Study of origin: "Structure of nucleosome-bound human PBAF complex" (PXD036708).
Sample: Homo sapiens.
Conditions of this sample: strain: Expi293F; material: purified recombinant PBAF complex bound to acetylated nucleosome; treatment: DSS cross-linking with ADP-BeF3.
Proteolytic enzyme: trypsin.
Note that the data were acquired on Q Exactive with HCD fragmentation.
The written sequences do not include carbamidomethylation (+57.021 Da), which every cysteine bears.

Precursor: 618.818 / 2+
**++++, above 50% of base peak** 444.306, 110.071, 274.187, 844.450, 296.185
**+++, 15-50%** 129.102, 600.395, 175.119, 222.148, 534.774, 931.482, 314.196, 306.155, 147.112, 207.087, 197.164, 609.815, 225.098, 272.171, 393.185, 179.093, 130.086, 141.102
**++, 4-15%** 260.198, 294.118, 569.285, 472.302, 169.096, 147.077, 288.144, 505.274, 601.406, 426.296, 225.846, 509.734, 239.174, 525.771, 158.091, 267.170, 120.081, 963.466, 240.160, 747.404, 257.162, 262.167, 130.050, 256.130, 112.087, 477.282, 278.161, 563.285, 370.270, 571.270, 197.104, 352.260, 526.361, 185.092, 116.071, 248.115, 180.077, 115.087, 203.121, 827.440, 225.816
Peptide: VS(-18.01)HSPALSSDVR
Assignment confidence: probable
Elemental formula: C52H85N17O18; Explained intensity: 51%; Bonds covered: 8 of 11; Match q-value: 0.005; Protein's organism: Homo sapiens; Measured neutral mass: 1235.621 Da; Residues whose order the peaks leave open: A6-L7, S8-D10
Explained peaks: 175.119 y1, 274.187 y2, 563.285 y5, 747.404 y7, 844.450 y8, 931.482 y9, 534.774 y10^2, 569.285 y11^2, 169.096 b2, 306.155 b3, 393.185 b4, 158.091 y1-17, 257.162 y2-17, 525.771 y10-18^2, 288.144 b3-18, 141.102 a2, 278.161 a3, 609.815 p-18^2, 179.093 int(S(-18.01)H-28), 185.092 int(SP), 197.104 int(HS-28), 207.087 int(S(-18.01)H), 225.098 int(HS), 256.130 int(SPA), 294.118 int(S(-18.01)HS), 571.270 int(PALSSD), 110.071 imm. H, 112.087 imm. R-17